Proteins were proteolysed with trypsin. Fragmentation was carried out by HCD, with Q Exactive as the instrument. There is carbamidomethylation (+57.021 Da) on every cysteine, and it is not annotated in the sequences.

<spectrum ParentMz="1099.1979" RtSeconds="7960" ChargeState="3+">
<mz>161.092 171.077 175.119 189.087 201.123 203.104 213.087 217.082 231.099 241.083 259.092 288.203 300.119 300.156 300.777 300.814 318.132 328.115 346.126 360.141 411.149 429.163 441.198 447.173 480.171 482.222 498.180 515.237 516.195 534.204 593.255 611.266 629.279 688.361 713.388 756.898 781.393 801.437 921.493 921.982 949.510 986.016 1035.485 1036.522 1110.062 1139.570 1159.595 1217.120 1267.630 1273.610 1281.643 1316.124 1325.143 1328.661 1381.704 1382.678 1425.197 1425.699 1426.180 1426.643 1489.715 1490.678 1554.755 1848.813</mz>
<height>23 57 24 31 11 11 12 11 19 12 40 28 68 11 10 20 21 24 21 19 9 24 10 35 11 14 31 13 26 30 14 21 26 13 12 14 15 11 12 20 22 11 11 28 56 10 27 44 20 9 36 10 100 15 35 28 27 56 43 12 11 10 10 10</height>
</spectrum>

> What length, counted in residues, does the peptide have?
29 amino acid residues.

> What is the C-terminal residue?
The residue is arginine (R).

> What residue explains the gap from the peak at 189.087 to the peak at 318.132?
The step is 129.045; glutamate (E) has residue mass 129.043 and matches it.

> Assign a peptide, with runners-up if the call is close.
#1 STEESLSEDVFTESELSPIREELPSSELR - 99%

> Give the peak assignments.
161.09 [a2], 171.08 [b2-H2O], 175.12 [y1], 189.09 [b2], 201.12 [internal SL], 203.10 [internal TE-CO], 213.09 [internal TE-H2O], 217.08 [internal ES], 231.10 [internal TE], 241.08 [internal EE-H2O], 259.09 [internal EE], 288.20 [y2], 300.12 [b3-H2O], 318.13 [b3], 328.12 [internal EES-H2O], 346.13 [internal EES], 360.14 [internal TEE], 429.16 [b4-H2O], 447.17 [b4], 516.20 [b5-H2O], 534.20 [b5], 629.28 [b6-H2O], 688.36 [y6], 713.39 [y12^2+], 756.90 [y13^2+], 801.44 [y7], 921.49 [y16^2+], 986.02 [y17^2+], 1036.52 [y18^2+], 1110.06 [y19^2+], 1159.60 [y20^2+], 1217.12 [y21^2+], 1281.64 [y22^2+], 1316.12 [y23-H2O^2+], 1325.14 [y23^2+], 1381.70 [y24^2+], 1425.20 [y25^2+], 1425.70 [y25^2+ 13C], 1489.72 [y26^2+]